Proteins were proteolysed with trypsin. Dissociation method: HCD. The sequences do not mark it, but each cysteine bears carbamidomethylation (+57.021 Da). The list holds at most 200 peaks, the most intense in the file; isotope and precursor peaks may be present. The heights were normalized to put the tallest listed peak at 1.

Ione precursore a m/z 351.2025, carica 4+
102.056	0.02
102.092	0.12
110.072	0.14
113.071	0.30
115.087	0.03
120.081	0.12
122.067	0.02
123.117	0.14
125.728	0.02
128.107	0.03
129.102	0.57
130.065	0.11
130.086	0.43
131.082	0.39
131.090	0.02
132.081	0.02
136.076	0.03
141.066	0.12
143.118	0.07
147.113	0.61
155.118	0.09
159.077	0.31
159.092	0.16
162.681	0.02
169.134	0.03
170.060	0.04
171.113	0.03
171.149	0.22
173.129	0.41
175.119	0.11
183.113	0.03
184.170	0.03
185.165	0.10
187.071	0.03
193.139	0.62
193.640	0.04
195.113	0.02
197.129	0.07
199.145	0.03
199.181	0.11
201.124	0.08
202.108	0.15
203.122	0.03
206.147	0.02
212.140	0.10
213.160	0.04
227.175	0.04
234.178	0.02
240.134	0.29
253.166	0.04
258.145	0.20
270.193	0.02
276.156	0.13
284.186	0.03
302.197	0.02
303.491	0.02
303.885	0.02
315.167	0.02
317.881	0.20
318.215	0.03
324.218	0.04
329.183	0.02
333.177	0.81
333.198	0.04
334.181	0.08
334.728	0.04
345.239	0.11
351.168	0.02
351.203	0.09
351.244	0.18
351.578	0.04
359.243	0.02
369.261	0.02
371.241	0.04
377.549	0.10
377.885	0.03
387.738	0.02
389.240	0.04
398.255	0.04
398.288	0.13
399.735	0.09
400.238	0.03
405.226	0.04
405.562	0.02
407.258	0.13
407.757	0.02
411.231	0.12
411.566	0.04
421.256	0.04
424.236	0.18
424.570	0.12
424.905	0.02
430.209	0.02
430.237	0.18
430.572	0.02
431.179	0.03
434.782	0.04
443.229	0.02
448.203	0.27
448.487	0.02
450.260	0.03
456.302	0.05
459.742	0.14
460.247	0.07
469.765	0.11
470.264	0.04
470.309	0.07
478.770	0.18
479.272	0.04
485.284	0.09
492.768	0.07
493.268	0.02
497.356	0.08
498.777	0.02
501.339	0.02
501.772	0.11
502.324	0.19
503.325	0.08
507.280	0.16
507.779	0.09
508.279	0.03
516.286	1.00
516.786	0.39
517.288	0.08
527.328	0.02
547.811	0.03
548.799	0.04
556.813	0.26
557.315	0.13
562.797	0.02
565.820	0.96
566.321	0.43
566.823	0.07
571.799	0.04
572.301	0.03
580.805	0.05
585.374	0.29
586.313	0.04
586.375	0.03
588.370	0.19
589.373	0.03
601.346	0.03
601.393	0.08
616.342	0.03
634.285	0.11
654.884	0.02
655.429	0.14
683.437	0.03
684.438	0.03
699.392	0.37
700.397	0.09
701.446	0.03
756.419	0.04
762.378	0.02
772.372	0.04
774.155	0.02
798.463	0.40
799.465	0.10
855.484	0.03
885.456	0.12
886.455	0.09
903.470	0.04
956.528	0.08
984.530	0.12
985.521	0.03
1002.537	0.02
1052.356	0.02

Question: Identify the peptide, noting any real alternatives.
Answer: LGTVIRKWN[+0.9840]GEK
Assignment confidence: confident
Alternative assignments: none

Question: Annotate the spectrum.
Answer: immonium E 102.06, y1-H2O 129.10, y1-NH3 130.09, y1-NH3 iso1 131.09, a2 143.12, y1 147.11, immonium W 159.09, b2 171.11, y2-H2O 258.15, y2 276.16, y3-H2O 315.17, y3 333.18, y3 iso1 334.18, precursor++++ 351.20, int VIR 369.26, y9+++ 377.55, y9+++ iso1 377.89, int IRK 398.29, y10+++ 411.23, y10+++ iso1 411.57, int KWN[+0.9840] 430.21, y11+++ 430.24, y11+++ iso1 430.57, y4-NH3 431.18, y4 448.20, y7++ 459.74, y7++ iso1 460.25, int TVIR 470.31, int VIRK 497.36, y8-H2O++ 507.28, y8-H2O++ iso1 507.78, y8-H2O++ iso2 508.28, y8++ 516.29, y8++ iso1 516.79, y8++ iso2 517.29, y9-H2O++ 556.81, y9-H2O++ iso1 557.32, y9++ 565.82, y9++ iso1 566.32, y9++ iso2 566.82, int RKWN[+0.9840] 586.31, y10++ 616.34, y5 634.29, y6 762.38

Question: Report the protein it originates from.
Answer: Pancreatic alpha-amylase (AMY2A, P04746), residues 277 to 288 (other genes whose proteins hold it: 4).